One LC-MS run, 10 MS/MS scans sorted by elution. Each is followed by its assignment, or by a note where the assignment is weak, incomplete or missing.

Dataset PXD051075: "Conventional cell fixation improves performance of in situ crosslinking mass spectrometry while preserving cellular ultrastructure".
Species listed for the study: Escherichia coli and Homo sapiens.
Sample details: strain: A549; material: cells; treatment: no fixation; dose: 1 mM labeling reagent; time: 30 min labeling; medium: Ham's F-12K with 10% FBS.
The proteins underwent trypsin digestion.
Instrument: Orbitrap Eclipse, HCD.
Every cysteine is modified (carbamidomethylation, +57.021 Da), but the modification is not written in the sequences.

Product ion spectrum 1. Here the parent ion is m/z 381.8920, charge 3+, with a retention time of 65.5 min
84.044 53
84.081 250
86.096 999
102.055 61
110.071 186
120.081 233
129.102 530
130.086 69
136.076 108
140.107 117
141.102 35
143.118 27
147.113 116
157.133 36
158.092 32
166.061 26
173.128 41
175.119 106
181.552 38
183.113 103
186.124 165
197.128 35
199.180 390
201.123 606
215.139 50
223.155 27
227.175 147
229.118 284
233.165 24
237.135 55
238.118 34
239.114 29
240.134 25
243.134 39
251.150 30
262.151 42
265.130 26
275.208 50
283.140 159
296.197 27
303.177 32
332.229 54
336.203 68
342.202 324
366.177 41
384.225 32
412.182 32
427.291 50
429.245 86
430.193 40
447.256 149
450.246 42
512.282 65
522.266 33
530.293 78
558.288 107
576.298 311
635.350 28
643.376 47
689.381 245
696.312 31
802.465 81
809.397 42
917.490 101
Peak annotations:
m/z 147.113: y1 +K
m/z 576.298: y5
m/z 689.381: y6 +L
m/z 802.465: y7 +L
m/z 917.490: y8 +D
m/z 227.175: b2 +LL
m/z 342.202: b3 +D
m/z 129.102: y1-H2O
m/z 130.086: y1-NH3
m/z 430.193: y4-H2O
m/z 558.288: y5-H2O
m/z 450.246: y8-H2O^2
m/z 199.180: a2
m/z 84.044: Imm-E-H2O
m/z 84.081: Imm-K-NH3
m/z 86.096: Imm-L/I
m/z 102.055: Imm-E
Proposed peptides:
#1 LLDLLKGDEK, probability 99%

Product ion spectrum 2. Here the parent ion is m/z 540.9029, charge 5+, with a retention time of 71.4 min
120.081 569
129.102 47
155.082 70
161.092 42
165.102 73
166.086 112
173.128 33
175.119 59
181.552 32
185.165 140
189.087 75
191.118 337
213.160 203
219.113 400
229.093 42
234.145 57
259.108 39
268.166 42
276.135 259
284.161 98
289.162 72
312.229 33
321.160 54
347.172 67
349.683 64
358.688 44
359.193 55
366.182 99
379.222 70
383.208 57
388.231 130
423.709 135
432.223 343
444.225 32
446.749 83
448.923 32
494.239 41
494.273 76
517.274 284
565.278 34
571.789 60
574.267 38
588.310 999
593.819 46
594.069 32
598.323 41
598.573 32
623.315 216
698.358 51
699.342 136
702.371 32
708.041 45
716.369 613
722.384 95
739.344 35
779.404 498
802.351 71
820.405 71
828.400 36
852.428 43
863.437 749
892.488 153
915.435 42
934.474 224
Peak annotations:
m/z 234.145: y2 +SK
m/z 820.405: y7
m/z 571.789: y10^2 +PPQ
m/z 708.041: y20^3
m/z 213.160: b2 +VL
m/z 312.229: b3 +V
m/z 129.102: y1-H2O
m/z 185.165: a2
Proposed peptides:
#1 VLVPGIPGHHAAIKPAPPQTEQVESK, probability 60%
Another precursor seems to contribute: FAFQAEVNR/2 at m/z 541.27, with y1 175.119, b2 219.113, y2 289.162, b3 366.182, y3 388.231, b4 494.239, y4 517.274, b5 565.278, y5 588.310, y6 716.369, y7 863.437, y8 934.474

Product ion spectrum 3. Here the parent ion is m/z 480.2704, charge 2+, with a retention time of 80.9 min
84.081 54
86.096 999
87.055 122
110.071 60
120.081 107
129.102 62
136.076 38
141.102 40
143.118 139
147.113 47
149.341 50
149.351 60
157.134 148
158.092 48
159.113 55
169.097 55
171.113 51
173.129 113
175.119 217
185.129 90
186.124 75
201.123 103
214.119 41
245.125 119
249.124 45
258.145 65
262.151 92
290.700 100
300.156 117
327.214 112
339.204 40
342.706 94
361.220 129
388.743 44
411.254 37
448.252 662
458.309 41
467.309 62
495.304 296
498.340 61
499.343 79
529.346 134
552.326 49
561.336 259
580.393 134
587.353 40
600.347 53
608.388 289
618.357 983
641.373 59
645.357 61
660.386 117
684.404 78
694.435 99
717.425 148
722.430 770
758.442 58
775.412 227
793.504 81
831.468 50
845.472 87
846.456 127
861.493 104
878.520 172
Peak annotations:
m/z 175.119: y1 +R
m/z 529.346: y5
m/z 660.386: y6 +M
m/z 775.412: y7 +D
m/z 846.456: y8 +A
m/z 185.129: b2 +LA
m/z 300.156: b3 +D
m/z 158.092: y1-NH3
m/z 157.134: a2
m/z 86.096: Imm-L/I
Proposed peptides:
#1 LADMGIAIR, probability 99%

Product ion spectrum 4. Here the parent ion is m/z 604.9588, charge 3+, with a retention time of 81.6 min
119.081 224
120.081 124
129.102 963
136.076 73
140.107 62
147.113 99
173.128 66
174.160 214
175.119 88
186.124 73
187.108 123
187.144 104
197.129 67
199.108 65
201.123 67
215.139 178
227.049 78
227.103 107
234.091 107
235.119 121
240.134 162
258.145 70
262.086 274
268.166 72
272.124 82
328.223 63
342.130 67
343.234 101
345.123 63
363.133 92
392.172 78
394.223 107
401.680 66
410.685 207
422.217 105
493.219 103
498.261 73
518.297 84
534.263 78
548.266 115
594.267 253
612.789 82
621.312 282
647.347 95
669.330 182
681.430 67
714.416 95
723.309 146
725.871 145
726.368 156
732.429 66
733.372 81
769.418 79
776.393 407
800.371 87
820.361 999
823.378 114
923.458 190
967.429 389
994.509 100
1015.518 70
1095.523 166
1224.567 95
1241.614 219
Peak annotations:
m/z 175.119: y1 +R
m/z 392.172: y3 +GC
m/z 493.219: y4 +T
m/z 594.267: y5 +T
m/z 723.309: y6 +E
m/z 820.361: y7 +P
m/z 410.685: y7^2
m/z 967.429: y8 +F
m/z 1095.523: y9 +K
m/z 548.266: y9^2
m/z 1224.567: y10 +E
m/z 612.789: y10^2
m/z 669.330: y11^2 +L
m/z 725.871: y12^2 +L
m/z 776.393: y13^2 +T
m/z 262.086: b2 +TC
m/z 363.133: b3 +T
m/z 401.680: y7-H2O^2
m/z 345.123: b3-H2O
m/z 234.091: a2
m/z 187.144: internal TL-CO
m/z 197.129: internal TL-H2O
m/z 199.108: internal PE-CO
m/z 215.139: internal TL
m/z 227.103: internal PE
m/z 240.134: internal EK-H2O
m/z 258.145: internal EK
m/z 328.223: internal TLL
m/z 518.297: internal LEKF
m/z 120.081: Imm-F
m/z 726.368: y12^2 iso1
Proposed peptides:
#1 TCTLLEKFPETTGCR, probability 99%
Another precursor seems to contribute: IKPHLMSQELPEDWDKQPVK/4 at m/z 605.32, with y1 147.113, y3 343.234, y6 714.416, y8 1015.518, y10 1241.614

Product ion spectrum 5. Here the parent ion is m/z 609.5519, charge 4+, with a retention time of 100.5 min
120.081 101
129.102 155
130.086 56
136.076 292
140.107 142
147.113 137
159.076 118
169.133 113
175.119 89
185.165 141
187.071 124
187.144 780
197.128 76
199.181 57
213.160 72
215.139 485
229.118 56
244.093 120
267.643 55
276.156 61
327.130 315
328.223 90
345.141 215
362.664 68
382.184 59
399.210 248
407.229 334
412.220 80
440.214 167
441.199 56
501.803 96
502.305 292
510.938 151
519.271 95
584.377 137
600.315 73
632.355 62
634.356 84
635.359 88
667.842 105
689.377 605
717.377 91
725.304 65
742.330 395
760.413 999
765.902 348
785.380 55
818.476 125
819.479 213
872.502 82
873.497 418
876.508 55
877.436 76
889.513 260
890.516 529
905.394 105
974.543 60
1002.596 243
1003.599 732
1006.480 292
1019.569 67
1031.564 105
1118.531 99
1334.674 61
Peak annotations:
m/z 147.113: y1 +K
m/z 584.377: y5
m/z 872.502: y7 +CK
m/z 1019.569: y8 +F
m/z 1334.674: y11 +EDA
m/z 667.842: y11^2
m/z 717.377: y12^2 +V
m/z 765.902: y13^2 +P
m/z 510.938: y13^3
m/z 399.210: b3 +QRN
m/z 742.330: b6 +PMD
m/z 905.394: b7 +Y
m/z 129.102: y1-H2O
m/z 130.086: y1-NH3
m/z 382.184: b3-NH3
m/z 725.304: b6-NH3
m/z 362.664: b6-H2O^2
m/z 441.199: internal PVED
m/z 120.081: Imm-F
m/z 136.076: Imm-Y
Proposed peptides:
#1 QRNPMDYPVEDAFCKPQLVK, probability 90%

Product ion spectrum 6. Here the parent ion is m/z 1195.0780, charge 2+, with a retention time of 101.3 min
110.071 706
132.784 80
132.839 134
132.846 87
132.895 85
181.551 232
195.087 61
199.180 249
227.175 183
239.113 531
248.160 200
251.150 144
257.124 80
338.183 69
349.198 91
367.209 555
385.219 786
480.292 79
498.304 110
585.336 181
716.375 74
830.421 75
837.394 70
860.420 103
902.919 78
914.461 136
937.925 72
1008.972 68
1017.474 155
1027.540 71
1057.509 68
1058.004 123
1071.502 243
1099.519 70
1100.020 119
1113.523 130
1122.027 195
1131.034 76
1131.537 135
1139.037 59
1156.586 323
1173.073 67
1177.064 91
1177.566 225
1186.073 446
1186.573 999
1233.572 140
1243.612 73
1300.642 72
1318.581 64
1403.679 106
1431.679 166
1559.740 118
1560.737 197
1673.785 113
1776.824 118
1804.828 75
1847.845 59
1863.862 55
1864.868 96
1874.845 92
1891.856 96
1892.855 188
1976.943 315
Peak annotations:
m/z 248.160: y2 +TK
m/z 385.219: y3 +H
m/z 498.304: y4 +I
m/z 585.336: y5 +S
m/z 716.375: y6 +M
m/z 830.421: y7 +N
m/z 1233.572: y11
m/z 1017.474: y18^2
m/z 227.175: b2 +LL
m/z 914.461: b8
m/z 1027.540: b9 +L
m/z 1156.586: b10 +E
m/z 1243.612: b11 +S
m/z 1300.642: b12 +G
m/z 1431.679: b13 +M
m/z 1559.740: b14 +Q
m/z 1673.785: b15 +N
m/z 837.394: b15^2
m/z 1804.828: b16 +M
m/z 902.919: b16^2
m/z 1891.856: b17 +S
m/z 1071.502: b19^2 +IH
m/z 1122.027: b20^2 +T
m/z 367.209: y3-H2O
m/z 480.292: y4-H2O
m/z 1008.972: y18-NH3^2
m/z 1874.845: b17-NH3
m/z 937.925: b17-NH3^2
m/z 1113.523: b20-NH3^2
m/z 199.180: a2
m/z 1403.679: a13
m/z 1776.824: a16
m/z 1863.862: a17
m/z 1186.073: parent-H2O^2
m/z 1186.573: parent-NH3^2
m/z 239.113: internal HT
m/z 251.150: internal IH
m/z 338.183: internal SIH
m/z 110.071: Imm-H
m/z 1560.737: b14 iso1
m/z 1864.868: a17 iso1
m/z 1892.855: b17 iso1
Proposed peptides:
#1 LLEGEESRLESGMQNMSIHTK, probability 99%

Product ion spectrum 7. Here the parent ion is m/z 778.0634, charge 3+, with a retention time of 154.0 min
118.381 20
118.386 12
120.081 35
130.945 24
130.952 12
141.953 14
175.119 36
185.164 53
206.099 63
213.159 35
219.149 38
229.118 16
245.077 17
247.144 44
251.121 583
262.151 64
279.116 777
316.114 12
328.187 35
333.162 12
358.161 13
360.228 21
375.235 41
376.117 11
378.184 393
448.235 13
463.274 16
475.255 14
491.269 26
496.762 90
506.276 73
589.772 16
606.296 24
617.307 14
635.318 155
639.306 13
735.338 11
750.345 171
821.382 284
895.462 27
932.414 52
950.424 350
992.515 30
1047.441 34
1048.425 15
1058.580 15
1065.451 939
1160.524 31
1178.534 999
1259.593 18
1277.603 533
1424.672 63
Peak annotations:
m/z 175.119: y1 +R
m/z 895.462: y9
m/z 448.235: y9^2
m/z 992.515: y10 +P
m/z 496.762: y10^2
Proposed peptides:
#1 SLWSSLCLGPAPAPPGPVSPEGR, probability 60%
Another precursor seems to contribute: MFVLDEADEMLSR/2 at m/z 778.36, with y2 262.151, b2 279.116, y3 375.235, b3 378.184, b4 491.269, y4 506.276, b5 606.296, y5 635.318, b6 735.338, y6 750.345, y7 821.382, y8 950.424, y9 1065.451, y10 1178.534, y11 1277.603, y12 1424.672

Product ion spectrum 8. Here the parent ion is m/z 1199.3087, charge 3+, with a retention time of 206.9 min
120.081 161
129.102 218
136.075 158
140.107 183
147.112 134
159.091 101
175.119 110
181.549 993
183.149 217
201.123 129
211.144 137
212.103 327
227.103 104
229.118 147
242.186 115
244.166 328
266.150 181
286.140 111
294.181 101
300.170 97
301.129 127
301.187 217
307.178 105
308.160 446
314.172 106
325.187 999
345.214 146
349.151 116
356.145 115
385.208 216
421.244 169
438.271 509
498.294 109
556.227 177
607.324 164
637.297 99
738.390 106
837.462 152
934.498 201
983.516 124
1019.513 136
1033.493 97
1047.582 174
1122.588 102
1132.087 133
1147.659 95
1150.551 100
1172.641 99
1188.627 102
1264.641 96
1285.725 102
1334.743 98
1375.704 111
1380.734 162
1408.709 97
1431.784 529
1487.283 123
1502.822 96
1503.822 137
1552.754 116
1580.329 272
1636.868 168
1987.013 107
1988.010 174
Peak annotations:
m/z 147.112: y1 +K
m/z 244.166: y2 +P
m/z 345.214: y3 +T
m/z 934.498: y8
m/z 1047.582: y9 +L
m/z 1431.784: y13
m/z 1502.822: y14 +A
m/z 1987.013: y18
m/z 212.103: b2 +NP
m/z 325.187: b3 +I
m/z 438.271: b4 +L
m/z 738.390: b6 +WN
m/z 837.462: b7 +V
m/z 1122.588: b10 +ADV
m/z 1334.743: b12 +VI
m/z 129.102: y1-H2O
m/z 294.181: y5-H2O^2
m/z 307.178: b3-H2O
m/z 308.160: b3-NH3
m/z 421.244: b4-NH3
m/z 607.324: b5-NH3
m/z 1487.283: b27-H2O^2
m/z 183.149: internal PI-CO
m/z 201.123: internal TV
m/z 211.144: internal PI
m/z 227.103: internal PE
m/z 242.186: internal IK
m/z 286.140: internal VAD
m/z 300.170: internal LW
m/z 301.129: internal WN
m/z 314.172: internal DVV
m/z 356.145: internal PEE
m/z 385.208: internal VADV
m/z 498.294: internal PSTVL
m/z 556.227: internal PEEEA
m/z 120.081: Imm-F
m/z 159.091: Imm-W
m/z 1503.822: y14 iso1
m/z 1988.010: y18 iso1
Proposed peptides:
#1 NPILWNVADVVIKFPEEEAPSTVLSQNLFTPK, probability 90%

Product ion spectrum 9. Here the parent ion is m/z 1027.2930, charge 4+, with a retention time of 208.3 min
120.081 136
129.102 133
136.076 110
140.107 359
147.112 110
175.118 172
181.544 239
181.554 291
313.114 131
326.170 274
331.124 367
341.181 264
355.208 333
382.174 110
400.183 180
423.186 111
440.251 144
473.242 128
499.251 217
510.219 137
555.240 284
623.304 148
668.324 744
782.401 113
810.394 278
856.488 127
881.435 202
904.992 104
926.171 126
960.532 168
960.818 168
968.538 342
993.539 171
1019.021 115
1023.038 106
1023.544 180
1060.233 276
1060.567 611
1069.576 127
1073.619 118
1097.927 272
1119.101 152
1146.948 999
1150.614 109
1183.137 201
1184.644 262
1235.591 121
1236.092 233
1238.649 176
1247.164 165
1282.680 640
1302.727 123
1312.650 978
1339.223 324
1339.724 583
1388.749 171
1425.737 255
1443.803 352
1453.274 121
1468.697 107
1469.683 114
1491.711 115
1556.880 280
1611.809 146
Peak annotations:
m/z 175.118: y1 +R
m/z 968.538: y16^2
m/z 1069.576: y18^2 +SD
m/z 1119.101: y19^2 +V
m/z 1183.137: y20^2 +Q
m/z 1247.164: y21^2 +Q
m/z 1282.680: y22^2 +A
m/z 1339.223: y23^2 +I
m/z 1388.749: y24^2 +V
m/z 926.171: y24^3
m/z 1453.274: y25^2 +E
m/z 1060.233: y28^3 +TTA
m/z 1097.927: y29^3 +L
m/z 1146.948: y30^3 +F
m/z 1184.644: y31^3 +I
m/z 326.170: b3 +(-17.03)-QIT
m/z 555.240: b5 +DN
m/z 668.324: b6 +I
m/z 1060.567: y18-H2O^2
m/z 1238.649: y21-NH3^2
m/z 423.186: b4-H2O
m/z 1312.650: b12-H2O
m/z 1023.038: parent-NH3^4
m/z 313.114: internal TDN-H2O
m/z 331.124: internal TDN
m/z 120.081: Imm-F
m/z 136.076: Imm-Y
m/z 1339.724: y23^2 iso1
Proposed peptides:
#1 (-17.03)-QITDNIFLTTAEVIAQQVSDKHLEEGRLYPPLNTIR, probability 90%

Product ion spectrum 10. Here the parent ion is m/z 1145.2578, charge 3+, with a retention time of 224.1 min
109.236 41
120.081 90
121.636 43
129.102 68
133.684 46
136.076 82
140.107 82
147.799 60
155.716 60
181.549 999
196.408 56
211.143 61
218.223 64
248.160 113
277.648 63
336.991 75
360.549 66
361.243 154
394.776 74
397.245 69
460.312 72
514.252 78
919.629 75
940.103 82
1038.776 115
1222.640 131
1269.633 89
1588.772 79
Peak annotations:
m/z 248.160: y2 +TK
m/z 361.243: y3 +L
m/z 460.312: y4 +V
m/z 129.102: y1-H2O
m/z 120.081: Imm-F
m/z 136.076: Imm-Y
Proposed peptides:
#1 KEM(+15.99)IDFPYSFKPFFCLEKYLGGLFVLTK, probability 60%